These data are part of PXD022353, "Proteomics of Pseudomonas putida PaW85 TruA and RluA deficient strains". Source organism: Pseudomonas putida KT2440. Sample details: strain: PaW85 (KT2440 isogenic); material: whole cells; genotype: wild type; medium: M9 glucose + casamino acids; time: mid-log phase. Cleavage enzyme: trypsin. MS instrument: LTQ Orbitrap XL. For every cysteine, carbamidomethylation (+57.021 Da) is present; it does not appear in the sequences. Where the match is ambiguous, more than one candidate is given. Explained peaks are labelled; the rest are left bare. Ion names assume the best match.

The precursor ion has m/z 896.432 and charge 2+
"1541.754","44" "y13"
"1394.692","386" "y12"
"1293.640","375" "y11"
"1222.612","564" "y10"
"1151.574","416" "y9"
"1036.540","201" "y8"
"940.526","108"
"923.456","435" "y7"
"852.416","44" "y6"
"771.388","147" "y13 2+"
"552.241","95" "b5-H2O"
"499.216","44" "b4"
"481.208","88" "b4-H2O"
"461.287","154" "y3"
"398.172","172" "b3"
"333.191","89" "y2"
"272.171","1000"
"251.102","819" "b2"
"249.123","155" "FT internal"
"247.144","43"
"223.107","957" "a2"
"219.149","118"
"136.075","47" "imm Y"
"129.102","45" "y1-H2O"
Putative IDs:
1) SYFTAADIAEFDKWK (0.99)
PTMs: none; Matched intensity: 81%; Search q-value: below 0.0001; Taxon: Pseudomonas putida; Residues the ladder does not order: S1-Y2, E10-D12, W14-K15